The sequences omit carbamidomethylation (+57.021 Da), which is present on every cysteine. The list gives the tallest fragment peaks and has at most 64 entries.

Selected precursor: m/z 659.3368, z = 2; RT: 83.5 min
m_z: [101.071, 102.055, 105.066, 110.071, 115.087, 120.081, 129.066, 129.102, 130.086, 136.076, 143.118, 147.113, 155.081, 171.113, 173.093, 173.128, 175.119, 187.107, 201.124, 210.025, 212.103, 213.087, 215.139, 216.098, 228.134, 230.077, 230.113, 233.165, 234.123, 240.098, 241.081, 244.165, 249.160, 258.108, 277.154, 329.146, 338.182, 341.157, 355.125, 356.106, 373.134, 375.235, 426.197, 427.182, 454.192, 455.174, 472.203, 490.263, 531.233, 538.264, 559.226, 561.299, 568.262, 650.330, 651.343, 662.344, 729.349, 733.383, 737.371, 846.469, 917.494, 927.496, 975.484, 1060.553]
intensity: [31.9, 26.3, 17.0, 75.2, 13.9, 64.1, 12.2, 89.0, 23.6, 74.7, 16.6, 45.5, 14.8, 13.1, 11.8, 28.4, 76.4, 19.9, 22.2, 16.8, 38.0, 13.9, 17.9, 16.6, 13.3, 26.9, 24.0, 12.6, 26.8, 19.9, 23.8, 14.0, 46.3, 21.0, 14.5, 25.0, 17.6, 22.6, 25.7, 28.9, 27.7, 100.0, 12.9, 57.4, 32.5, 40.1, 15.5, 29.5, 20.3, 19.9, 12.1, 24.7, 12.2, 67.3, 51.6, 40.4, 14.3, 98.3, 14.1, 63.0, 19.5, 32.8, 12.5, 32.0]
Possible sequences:
1. QEDVIATAN[+0.9840]LSR 0.99
Elemental formula: C54H92N16O22
Monoisotopic mass: 1316.6572 Da
Matched intensity: 47%
Order taken from the database: Q1-E2, L10-S11
Ions assigned:
375.235 → y3
733.383 → y7
175.119 → y1
650.330 → p-H2O^2+
846.469 → y8
662.344 → y6
455.174 → b4-NH3
454.192 → b4-H2O
1060.553 → y10
101.071 → a1
490.263 → y4
356.106 → b3-NH3
173.128 → internal LS-CO
373.134 → b3
102.055 → Imm-E
355.125 → b3-H2O
561.299 → y5
230.113 → a2
241.081 → b2-NH3
201.124 → internal LS
258.108 → b2
240.098 → b2-H2O
472.203 → b4
155.081 → internal AT-H2O
568.262 → b5-NH3
173.093 → internal AT

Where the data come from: The sample was obtained from Homo sapiens. Sample details: strain: primary erythroid progenitor (CFU-E) cells; material: whole cell lysate; clinical group: healthy donor; treatment: unstimulated, growth factor deprived; method: label-free LC-MS/MS, Q Exactive. Digestion protease: trypsin. Ions fragmented via HCD.